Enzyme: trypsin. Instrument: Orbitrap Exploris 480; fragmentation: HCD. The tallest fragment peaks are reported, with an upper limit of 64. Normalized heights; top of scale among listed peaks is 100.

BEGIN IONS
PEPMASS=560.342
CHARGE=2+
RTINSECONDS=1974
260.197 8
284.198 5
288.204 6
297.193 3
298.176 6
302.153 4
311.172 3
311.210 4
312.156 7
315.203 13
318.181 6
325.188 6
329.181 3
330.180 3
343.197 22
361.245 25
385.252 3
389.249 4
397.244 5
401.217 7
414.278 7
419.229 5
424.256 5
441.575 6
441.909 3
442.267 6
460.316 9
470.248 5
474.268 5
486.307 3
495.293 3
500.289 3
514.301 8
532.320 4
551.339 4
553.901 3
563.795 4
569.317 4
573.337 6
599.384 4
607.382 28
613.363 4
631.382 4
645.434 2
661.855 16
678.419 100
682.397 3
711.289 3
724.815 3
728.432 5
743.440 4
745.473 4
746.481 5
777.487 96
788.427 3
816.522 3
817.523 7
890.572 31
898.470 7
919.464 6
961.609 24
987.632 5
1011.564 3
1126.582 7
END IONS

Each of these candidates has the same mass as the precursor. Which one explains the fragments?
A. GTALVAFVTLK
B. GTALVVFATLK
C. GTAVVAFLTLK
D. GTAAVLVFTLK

A, i.e. GTALVAFVTLK.

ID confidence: 99%
Peak labels:
260.197 → y(2)
284.198 → internal ALV
315.203 → a(4)
318.181 → internal VAF
325.188 → b(4)-H2O
343.197 → b(4)
361.245 → y(3)
389.249 → y(7)(2+)
419.229 → internal AFVT
424.256 → b(5)-H2O
442.267 → b(5)
460.316 → y(4)
495.293 → b(6)-H2O
551.339 → parent-H2O(2+)
607.382 → y(5)
678.419 → y(6)
777.487 → y(7)
890.572 → y(8)
961.609 → y(9)